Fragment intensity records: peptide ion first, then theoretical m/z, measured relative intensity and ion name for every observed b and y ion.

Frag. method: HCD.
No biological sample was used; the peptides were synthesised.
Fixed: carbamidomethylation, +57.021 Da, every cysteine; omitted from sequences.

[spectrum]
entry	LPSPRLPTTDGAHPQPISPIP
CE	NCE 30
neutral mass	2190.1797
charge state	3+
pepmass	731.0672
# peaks
<116.071, 100> y1
<211.144, 7> b2
<298.176, 5> b3
<326.207, 3> y3
<395.229, 2> b4
<672.357, 7> b13++
<720.883, 3> b14++
<784.913, 43> b15++
<833.439, 4> b16++
<889.981, 25> b17++
<933.497, 48> b18++
<982.023, 9> b19++
<1038.565, 83> b20++
<1039.555, 41> y20++
<1078.589, 6> b10
<1206.648, 3> b12
<1343.707, 14> b13
<1568.818, 4> b15

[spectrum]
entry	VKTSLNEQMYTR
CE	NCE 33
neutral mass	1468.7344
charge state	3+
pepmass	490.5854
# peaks
<175.119, 20> y1
<220.119, 1> y3++
<228.171, 15> b2
<276.167, 29> y2
<329.218, 2> b3
<386.714, 6> b7++
<439.230, 77> y3
<529.334, 6> b5
<570.270, 100> y4
<571.269, 19> y9++
<643.377, 8> b6
<698.329, 36> y5
<772.420, 6> b7
<827.372, 15> y6
<900.479, 5> b8
<941.415, 6> y7
<1054.499, 1> y8

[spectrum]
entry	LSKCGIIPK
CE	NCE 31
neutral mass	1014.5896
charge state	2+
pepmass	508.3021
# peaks
<147.113, 14> y1
<201.123, 7> b2
<244.166, 100> y2
<245.128, 2> b4++
<329.218, 1> b3
<357.250, 8> y3
<408.244, 20> y7++
<451.760, 35> y8++
<489.249, 5> b4
<527.355, 7> y5
<546.270, 5> b5
<659.354, 33> b6
<687.386, 34> y6
<772.439, 21> b7
<815.481, 14> y7
<902.513, 14> y8

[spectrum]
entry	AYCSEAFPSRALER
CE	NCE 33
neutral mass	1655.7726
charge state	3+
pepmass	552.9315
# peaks
<175.119, 11> y1
<235.108, 9> b2
<395.138, 3> b3
<414.738, 11> y7++
<488.283, 10> y4
<523.791, 26> y9++
<588.312, 19> y10++
<631.828, 71> y11++
<711.843, 100> y12++
<793.375, 4> y13++

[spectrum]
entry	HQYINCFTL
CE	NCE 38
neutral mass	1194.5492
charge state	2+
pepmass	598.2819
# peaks
<132.102, 31> y1
<233.150, 51> y2
<266.125, 100> b2
<271.640, 8> b4++
<328.661, 8> b5++
<408.677, 21> b6++
<429.188, 72> b3
<542.272, 70> b4
<656.315, 62> b5
<816.346, 43> b6
<963.414, 6> b7

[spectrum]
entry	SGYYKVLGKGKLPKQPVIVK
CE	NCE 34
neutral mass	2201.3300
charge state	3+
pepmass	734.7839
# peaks
<145.061, 5> b2
<147.113, 56> y1
<246.181, 47> y2
<308.124, 100> b3
<359.265, 19> y3
<406.274, 5> y7++
<454.800, 23> y8++
<471.187, 21> b4
<511.342, 5> y9++
<527.290, 2> b10++
<555.386, 56> y5
<591.338, 20> b11++
<599.282, 12> b5
<647.880, 31> b12++
<667.948, 3> y12++
<683.445, 11> y6
<696.458, 28> y13++
<698.351, 50> b6
<753.000, 22> y14++
<760.453, 6> b14++
<802.535, 21> y15++
<824.483, 8> b15++
<866.582, 18> y16++
<868.456, 7> b8
<873.009, 4> b16++
<908.593, 92> y8
<922.543, 12> b17++
<948.114, 6> y17++
<979.085, 9> b18++
<996.551, 7> b9
<1021.677, 14> y9
<1028.620, 3> b19++
<1053.573, 5> b10
<1206.793, 8> y11
<1294.752, 10> b12

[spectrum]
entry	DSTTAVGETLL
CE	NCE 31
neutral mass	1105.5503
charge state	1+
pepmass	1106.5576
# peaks
<203.066, 9> b2
<245.186, 11> y2
<304.114, 7> b3
<346.234, 9> y3
<405.162, 14> b4
<476.199, 100> b5
<575.267, 61> b6
<631.366, 7> y6
<632.289, 18> b7
<761.331, 14> b8
<862.379, 14> b9

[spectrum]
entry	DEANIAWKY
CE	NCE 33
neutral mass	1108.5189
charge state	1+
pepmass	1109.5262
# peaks
<245.077, 46> b2
<310.176, 47> y2
<316.114, 44> b3
<430.157, 100> b4
<496.255, 26> y3
<543.241, 68> b5
<567.293, 29> y4
<614.278, 46> b6
<680.377, 6> y5
<794.420, 5> y6
<800.357, 20> b7
<865.457, 4> y7

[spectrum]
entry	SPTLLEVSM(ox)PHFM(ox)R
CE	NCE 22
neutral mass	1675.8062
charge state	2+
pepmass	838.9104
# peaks
<175.119, 11> y1
<185.092, 5> b2
<286.140, 10> b3
<322.154, 10> y2
<399.224, 24> b4
<469.223, 13> y3
<512.308, 32> b5
<518.739, 2> y8++
<583.260, 3> y9++
<606.282, 4> y4
<639.802, 10> y10++
<641.350, 35> b6
<696.344, 10> y11++
<703.334, 100> y5
<740.419, 37> b7
<746.868, 17> y12++
<795.394, 5> y13++
<827.451, 15> b8
<850.370, 22> y6
<937.402, 58> y7
<974.486, 27> b9
<1036.470, 34> y8
<1165.513, 44> y9
<1208.598, 7> b11
<1278.597, 24> y10
<1355.666, 4> b12
<1391.681, 4> y11
<1492.729, 3> y12
<1502.702, 5> b13

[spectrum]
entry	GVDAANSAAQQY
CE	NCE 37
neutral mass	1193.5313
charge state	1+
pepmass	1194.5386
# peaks
<157.097, 31> b2
<182.081, 33> y1
<272.124, 100> b3
<310.140, 19> y2
<343.161, 56> b4
<414.198, 32> b5
<438.198, 6> y3
<528.241, 4> b6
<615.273, 9> b7
<686.310, 5> b8
<757.348, 2> b9

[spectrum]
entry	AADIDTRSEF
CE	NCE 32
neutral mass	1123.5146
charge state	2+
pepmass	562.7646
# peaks
<143.081, 39> b2
<166.086, 25> y1
<258.108, 56> b3
<434.214, 3> y7++
<538.262, 8> y4
<639.310, 80> y5
<743.368, 4> b7
<754.337, 100> y6
<867.421, 38> y7
<959.443, 8> b9
<982.448, 72> y8
<1053.485, 10> y9

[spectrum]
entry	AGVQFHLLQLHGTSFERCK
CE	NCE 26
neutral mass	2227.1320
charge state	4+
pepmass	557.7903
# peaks
<129.066, 10> b2
<147.113, 2> y1
<228.134, 17> b3
<356.193, 7> b4
<374.510, 7> y9+++
<412.205, 2> y10+++
<433.748, 1> b8++
<463.245, 1> y3
<492.586, 6> y12+++
<492.732, 18> y8++
<497.777, 5> b9++
<503.261, 2> b5
<530.280, 9> y13+++
<561.261, 26> y9++
<575.967, 36> y14+++
<592.287, 1> y4
<617.803, 13> y10++
<622.849, 3> b11++
<624.989, 51> y15+++
<640.320, 5> b6
<641.339, 2> b17+++
<667.676, 59> y16+++
<681.833, 13> y11++
<694.683, 4> b18+++
<700.698, 55> y17+++
<719.706, 100> y18+++
<738.375, 9> y12++
<745.399, 4> b14++
<753.404, 2> b7
<794.917, 13> y13++
<863.446, 10> y14++
<866.488, 2> b8
<936.981, 5> y15++
<984.457, 6> y8
<1107.631, 2> b10

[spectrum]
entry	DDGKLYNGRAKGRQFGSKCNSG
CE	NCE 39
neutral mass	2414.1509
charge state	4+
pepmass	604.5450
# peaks
<163.071, 40> y2
<231.061, 43> b2
<265.134, 4> b5++
<277.114, 7> y3
<288.083, 5> b3
<416.178, 7> b4
<437.145, 6> y4
<477.920, 5> b13+++
<510.249, 4> b9++
<529.262, 23> b5
<537.271, 5> y15+++
<569.629, 12> b15+++
<570.764, 6> y10++
<575.285, 14> y16+++
<588.636, 5> b16+++
<617.647, 24> b17+++
<629.639, 56> y17+++
<660.345, 12> b18+++
<663.323, 8> y12++
<667.334, 100> y18+++
<698.841, 8> y13++
<710.032, 9> y19+++
<713.689, 10> b19+++
<729.040, 25> y20+++
<925.966, 7> b17++
<943.956, 7> y17++
<1000.498, 7> y18++